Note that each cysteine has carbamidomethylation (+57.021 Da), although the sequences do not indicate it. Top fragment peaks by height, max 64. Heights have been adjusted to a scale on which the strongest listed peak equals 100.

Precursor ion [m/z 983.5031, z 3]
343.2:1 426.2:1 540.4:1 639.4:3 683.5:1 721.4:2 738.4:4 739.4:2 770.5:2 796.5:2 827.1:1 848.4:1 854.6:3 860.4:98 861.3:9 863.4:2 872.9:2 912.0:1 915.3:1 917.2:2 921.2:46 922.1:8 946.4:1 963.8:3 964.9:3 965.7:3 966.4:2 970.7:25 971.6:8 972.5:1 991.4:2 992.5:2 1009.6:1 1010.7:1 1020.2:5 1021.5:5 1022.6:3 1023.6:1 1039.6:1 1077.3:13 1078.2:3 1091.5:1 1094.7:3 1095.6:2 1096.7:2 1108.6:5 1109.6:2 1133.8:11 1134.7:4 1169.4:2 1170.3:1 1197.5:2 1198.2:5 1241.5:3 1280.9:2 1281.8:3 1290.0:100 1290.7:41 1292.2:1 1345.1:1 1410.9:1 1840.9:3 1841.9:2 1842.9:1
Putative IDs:
1. EAGIPSGALNVVPGFGPTAGAAVASHMDINK	good, 90%
Mods: none
Molecular formula: C129H206N36O41S
Calculated mass: 2947.4862 Da
Precursor mass error: +0.4 ppm
Explained intensity: 67%
Observed mass: 2947.487 Da
Fragment ions:
343.2 1 unassigned
426.2 1 unassigned
540.4 1 unassigned
639.4 3 unassigned
683.5 1 unassigned
721.4 2 unassigned
738.4 4 unassigned
739.4 2 unassigned
770.5 2 y16++
796.5 2 b9
827.1 1 unassigned
848.4 1 unassigned
854.6 3 unassigned
860.4 98 y27+++
861.3 9 unassigned
863.4 2 unassigned
872.9 2 unassigned
912.0 1 unassigned
915.3 1 unassigned
917.2 2 unassigned
921.2 46 y19++
922.1 8 unassigned
946.4 1 unassigned
963.8 3 unassigned
964.9 3 unassigned
965.7 3 unassigned
966.4 2 unassigned
970.7 25 y20++
971.6 8 unassigned
972.5 1 unassigned
991.4 2 unassigned
992.5 2 unassigned
1009.6 1 unassigned
1010.7 1 unassigned
1020.2 5 y21++
1021.5 5 unassigned
1022.6 3 unassigned
1023.6 1 unassigned
1039.6 1 unassigned
1077.3 13 y22++
1078.2 3 unassigned
1091.5 1 unassigned
1094.7 3 unassigned
1095.6 2 unassigned
1096.7 2 unassigned
1108.6 5 b12
1109.6 2 b12 M+1
1133.8 11 y23++
1134.7 4 unassigned
1169.4 2 y24++
1170.3 1 unassigned
1197.5 2 unassigned
1198.2 5 unassigned
1241.5 3 y26++
1280.9 2 unassigned
1281.8 3 unassigned
1290.0 100 y27++
1290.7 41 unassigned
1292.2 1 unassigned
1345.1 1 unassigned
1410.9 1 unassigned
1840.9 3 y19
1841.9 2 y19 M+1
1842.9 1 unassigned

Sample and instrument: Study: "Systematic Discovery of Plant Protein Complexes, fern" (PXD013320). This sample is of Ceratopteris richardii origin. Sample details: run type: fraction series; material: frond extract; extract: native extract, size exclusion chromatography. Digestion was done with trypsin. The instrument was Orbitrap Fusion. MS2 resolution: low (0.5 m/z tolerance).